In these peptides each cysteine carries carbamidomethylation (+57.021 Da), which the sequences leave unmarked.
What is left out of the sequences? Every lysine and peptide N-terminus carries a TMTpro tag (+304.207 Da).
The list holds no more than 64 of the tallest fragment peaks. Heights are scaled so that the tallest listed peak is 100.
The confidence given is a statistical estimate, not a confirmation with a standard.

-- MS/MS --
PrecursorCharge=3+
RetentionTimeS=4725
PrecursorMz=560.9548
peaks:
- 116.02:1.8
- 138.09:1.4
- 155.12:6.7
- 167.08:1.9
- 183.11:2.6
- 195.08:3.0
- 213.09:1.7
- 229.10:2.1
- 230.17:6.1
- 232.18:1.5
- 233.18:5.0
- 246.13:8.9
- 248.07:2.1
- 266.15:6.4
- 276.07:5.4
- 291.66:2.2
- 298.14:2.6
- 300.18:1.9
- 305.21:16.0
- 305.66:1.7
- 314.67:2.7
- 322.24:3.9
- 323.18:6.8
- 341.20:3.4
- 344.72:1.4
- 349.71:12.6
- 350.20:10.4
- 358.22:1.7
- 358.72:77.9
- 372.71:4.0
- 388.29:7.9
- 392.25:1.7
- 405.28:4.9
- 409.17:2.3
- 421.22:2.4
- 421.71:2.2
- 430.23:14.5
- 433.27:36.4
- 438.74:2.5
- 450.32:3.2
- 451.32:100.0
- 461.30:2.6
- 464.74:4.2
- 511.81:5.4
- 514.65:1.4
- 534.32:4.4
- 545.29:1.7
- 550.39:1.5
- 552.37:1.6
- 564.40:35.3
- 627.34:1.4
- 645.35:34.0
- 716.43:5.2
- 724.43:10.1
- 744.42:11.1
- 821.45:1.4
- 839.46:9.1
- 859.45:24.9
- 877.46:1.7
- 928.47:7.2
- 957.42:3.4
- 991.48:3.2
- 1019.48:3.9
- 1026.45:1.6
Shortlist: {"QET[Phospho]VDCLK": "near certain"}
Bonds covered: 5 of 7; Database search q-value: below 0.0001; Residues the ladder does not order: E2-V4
What each peak is:
- y1, 451.32
- b1, 433.27
- y2, 564.40
- b3-H3PO4, 645.35
- b5-H3PO4, 859.45
- cleaved tag, 305.21
- b4-H3PO4, 744.42
- y3, 724.43
- y4, 839.46
- internal DC, 276.07
- a1, 405.28
- a2, 534.32
- b6-H3PO4, 1019.48
- b5, 957.42
- internal DC-CO, 248.07
- b2-NH3, 545.29
- y4-H2O, 821.45

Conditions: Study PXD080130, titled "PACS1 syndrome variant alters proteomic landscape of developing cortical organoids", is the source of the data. Species: Homo sapiens. Cleavage enzyme: trypsin. Fragmentation by HCD; spectra measured on Orbitrap Fusion Lumos.